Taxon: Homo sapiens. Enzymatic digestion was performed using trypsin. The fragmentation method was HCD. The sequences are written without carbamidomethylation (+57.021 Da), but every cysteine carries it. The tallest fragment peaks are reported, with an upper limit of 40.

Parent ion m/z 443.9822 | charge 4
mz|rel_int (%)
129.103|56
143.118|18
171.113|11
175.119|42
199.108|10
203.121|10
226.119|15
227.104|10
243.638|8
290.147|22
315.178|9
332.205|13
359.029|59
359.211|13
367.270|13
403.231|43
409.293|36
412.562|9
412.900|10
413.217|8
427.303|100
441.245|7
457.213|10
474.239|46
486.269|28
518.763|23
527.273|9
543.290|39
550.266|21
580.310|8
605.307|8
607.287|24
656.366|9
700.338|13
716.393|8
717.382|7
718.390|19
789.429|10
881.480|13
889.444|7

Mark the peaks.
mz,ion
175.119,y_1+
290.147,y_2+
403.231,y_3+
550.266,y_4+
607.287,y_5+
359.211,b_3+
474.239,b_4+
700.338,b_6+
527.273,b_9++
486.269,y_4-CH4SO+
543.290,y_5-CH4SO+
881.480,y_8-CH4SO+
457.213,b_4-NH3+
518.763,b_9-NH3++
580.310,int PEKPQ

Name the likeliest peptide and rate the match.
KMVDPEKPQLGM(ox)IDR 0.99

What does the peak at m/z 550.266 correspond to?
mz=550.266; ion=y_4+; description=the last 4 residues (MIDR), charge 1+